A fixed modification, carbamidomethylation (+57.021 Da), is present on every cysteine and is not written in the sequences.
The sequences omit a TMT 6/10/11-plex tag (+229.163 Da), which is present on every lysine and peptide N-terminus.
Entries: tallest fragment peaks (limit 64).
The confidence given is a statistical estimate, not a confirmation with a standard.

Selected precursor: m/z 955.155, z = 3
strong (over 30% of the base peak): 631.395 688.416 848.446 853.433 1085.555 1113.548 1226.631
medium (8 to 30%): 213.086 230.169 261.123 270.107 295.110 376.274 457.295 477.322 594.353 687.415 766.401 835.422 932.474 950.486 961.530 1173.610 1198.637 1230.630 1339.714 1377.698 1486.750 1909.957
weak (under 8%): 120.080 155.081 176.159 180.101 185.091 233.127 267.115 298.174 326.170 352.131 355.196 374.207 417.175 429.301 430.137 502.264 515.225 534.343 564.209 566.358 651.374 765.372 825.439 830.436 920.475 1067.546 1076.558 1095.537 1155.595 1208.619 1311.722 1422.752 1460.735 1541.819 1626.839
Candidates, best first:
* NLHGDSPYLIM(ox)FGPDICGPGTK (near certain, 99%)
Molecular formula: C122[13C]8H201N29[15N]2O37S2
Source protein: Calreticulin (NEMVEDRAFT_v1g61368, A7RK57)
Residues: 92-113
Organism: Nematostella vectensis
Measured neutral mass: 2862.443 Da
Order taken from the database: N1-L2
Peak annotations:
ion	m/z
imm(F)	120.080
internal GP	155.081
internal SP	185.091
internal PD	213.086
tag ion	230.169
internal PY-28	233.127
internal PY	261.123
internal M(ox)F-28	267.115
internal GPD	270.107
internal M(ox)F	295.110
internal PDI	326.170
internal M(ox)FG	352.131
internal PYL	374.207
y1	376.274
internal FGPD	417.175
a2	429.301
b2	457.295
y2	477.322
y3	534.343
a3	566.358
b3	594.353
y4	631.395
b4	651.374
y5	688.416
b5	766.401
a6	825.439
y6-18	830.436
b6-18	835.422
y6	848.446
b6	853.433
b7-18	932.474
b7	950.486
y7	961.530
y8	1076.558
a8	1085.555
b8-18	1095.537
b8	1113.548
y9-18	1155.595
y9	1173.610
a9	1198.637
b9-18	1208.619
b9	1226.631
y10	1230.630
a10	1311.722
b10	1339.714
y11	1377.698
b11-64	1422.752
y12-64	1460.735
b11	1486.750
b13-64	1626.839

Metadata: Origin (species): Nematostella vectensis. The sample: material: decellularized mesoglea (extracellular matrix). Proteins were digested with trypsin. Acquisition was done on Q Exactive.